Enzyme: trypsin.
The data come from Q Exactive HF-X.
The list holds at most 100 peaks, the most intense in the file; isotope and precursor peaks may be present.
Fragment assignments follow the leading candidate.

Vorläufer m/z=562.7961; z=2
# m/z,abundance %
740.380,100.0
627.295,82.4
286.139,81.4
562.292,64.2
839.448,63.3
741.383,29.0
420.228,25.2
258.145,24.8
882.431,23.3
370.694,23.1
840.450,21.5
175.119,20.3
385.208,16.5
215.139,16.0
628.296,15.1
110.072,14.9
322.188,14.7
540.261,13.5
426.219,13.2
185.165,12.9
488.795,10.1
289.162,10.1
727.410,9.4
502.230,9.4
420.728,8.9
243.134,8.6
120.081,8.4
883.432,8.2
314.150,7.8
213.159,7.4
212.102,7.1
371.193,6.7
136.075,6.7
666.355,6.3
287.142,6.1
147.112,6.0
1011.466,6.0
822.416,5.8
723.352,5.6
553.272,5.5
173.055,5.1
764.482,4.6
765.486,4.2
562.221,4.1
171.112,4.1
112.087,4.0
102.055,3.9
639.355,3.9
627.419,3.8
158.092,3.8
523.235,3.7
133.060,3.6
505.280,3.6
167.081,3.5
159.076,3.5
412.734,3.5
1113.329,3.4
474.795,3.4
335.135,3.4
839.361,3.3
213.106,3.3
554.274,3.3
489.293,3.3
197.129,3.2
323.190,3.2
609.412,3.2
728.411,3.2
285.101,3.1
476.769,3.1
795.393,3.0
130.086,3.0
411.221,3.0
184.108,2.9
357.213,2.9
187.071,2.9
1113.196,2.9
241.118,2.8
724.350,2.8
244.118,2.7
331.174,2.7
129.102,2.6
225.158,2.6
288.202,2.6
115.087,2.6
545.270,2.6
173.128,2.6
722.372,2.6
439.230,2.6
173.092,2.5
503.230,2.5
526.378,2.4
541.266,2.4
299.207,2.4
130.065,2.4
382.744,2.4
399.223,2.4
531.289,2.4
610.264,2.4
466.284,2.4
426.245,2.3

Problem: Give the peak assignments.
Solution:
- 740.380: y7
- 627.295: y6
- 286.139: b3
- 839.448: y8
- 741.383: y7+i
- 420.228: y8(2+)
- 258.145: a3
- 370.694: y7(2+)
- 840.450: y8+i
- 175.119: y1
- 385.208: b4
- 628.296: y6+i
- 110.072: Imm-H
- 540.261: y5
- 426.219: y4
- 185.165: internal-IV-CO
- 289.162: y3
- 420.728: y8(2+)+i
- 314.150: y6(2+)
- 213.159: internal-IV
- 371.193: y7(2+)+i
- 287.142: b3+i
- 822.416: y8-NH3
- 723.352: y7-NH3
- 173.055: b2
- 171.112: internal-GI
- 112.087: Imm-R-NH3
- 158.092: y1-NH3
- 523.235: y5-NH3
- 505.280: y10(2+)
- 476.769: y9(2+)
- 411.221: y8-H2O(2+)
- 357.213: a4
- 724.350: y7-NH3+i
- 722.372: y7-H2O
- 541.266: y5+i
- 610.264: y6-NH3

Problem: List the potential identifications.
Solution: DGIVLSNHGGR (99%)

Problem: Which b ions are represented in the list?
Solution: b2, b3 and b4.

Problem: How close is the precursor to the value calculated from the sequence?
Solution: The mass error is +3.8 ppm, as the calculated m/z is 562.7940.